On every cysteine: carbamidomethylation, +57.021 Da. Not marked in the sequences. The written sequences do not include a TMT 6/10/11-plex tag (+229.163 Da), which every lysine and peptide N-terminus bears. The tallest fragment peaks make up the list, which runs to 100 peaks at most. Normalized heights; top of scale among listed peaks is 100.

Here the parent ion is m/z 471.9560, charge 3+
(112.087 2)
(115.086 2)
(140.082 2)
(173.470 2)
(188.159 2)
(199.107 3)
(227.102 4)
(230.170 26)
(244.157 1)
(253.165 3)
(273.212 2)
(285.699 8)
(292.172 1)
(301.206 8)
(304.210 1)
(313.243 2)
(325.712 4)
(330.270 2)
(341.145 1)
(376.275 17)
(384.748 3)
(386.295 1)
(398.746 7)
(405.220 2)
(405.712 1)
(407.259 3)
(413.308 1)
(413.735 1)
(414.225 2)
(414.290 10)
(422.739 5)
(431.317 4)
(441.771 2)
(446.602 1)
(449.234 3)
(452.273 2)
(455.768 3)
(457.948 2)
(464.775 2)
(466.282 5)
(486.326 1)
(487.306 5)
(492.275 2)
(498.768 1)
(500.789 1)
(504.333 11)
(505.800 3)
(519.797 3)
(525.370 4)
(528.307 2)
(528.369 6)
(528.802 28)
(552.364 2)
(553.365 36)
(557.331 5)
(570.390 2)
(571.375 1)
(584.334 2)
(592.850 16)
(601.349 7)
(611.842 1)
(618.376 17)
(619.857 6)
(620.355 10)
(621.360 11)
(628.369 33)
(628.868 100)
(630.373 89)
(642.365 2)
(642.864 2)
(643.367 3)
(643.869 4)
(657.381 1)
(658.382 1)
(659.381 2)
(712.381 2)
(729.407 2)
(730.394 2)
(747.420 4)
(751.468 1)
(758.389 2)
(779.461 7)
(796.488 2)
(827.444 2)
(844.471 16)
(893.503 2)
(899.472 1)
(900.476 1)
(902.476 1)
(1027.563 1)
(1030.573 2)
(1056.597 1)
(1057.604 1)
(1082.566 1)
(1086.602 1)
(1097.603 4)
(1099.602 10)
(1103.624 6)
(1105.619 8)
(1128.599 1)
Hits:
1) ALRPENQK (prob. 99%)
Modified residues: only the fixed ones | Chemical formula: C56[13C]8H110N16[15N]2O17 | Precursor error: -3.1 ppm | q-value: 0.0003 | Protein: Ketol-acid reductoisomerase, mitochondrial (CTHT_0051680, G0SDG3) | Protein positions: 398-405
Explained peaks:
- immonium R-NH3, 112.087
- intact tag, 230.170
- y_2-NH3²⁺, 244.157
- a_1, 273.212
- b_3²⁺, 285.699
- b_1, 301.206
- b_4-NH3²⁺, 325.712
- internal PEN, 341.145
- y_1, 376.275
- a_2, 386.295
- b_5²⁺, 398.746
- y_5-H2O²⁺, 413.735
- y_5-NH3²⁺, 414.225
- b_2, 414.290
- y_5²⁺, 422.739
- b_6²⁺, 455.768
- p-NH3³⁺, 466.282
- y_2-H2O, 486.326
- y_2-NH3, 487.306
- y_6-NH3²⁺, 492.275
- y_6²⁺, 500.789
- y_2, 504.333
- b_7²⁺, 519.797
- b_3-NH3, 553.365
- y_7²⁺, 557.331
- b_3, 570.390
- y_3-NH3, 601.349
- y_3, 618.376
- y_4-H2O, 729.407
- y_4-NH3, 730.394
- y_4, 747.420
- b_5-NH3, 779.461
- b_5, 796.488
- y_5-NH3, 827.444
- y_5, 844.471
- b_6-NH3, 893.503

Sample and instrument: The analysed material came from Thermochaetoides thermophila. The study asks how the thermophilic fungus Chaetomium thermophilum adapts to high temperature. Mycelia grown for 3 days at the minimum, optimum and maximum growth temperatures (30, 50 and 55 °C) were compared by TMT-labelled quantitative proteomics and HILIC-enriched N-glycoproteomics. Conditions of this sample: strain: CGMCC 3.17990; material: mycelium; medium: CCM medium; time: 3 days growth; temperature: 30, 50 and 55 °C mixed in one TMT set; fraction: 12. Protein digestion was performed with trypsin. Spectra were acquired by HCD fragmentation; the instrument was Q Exactive Plus.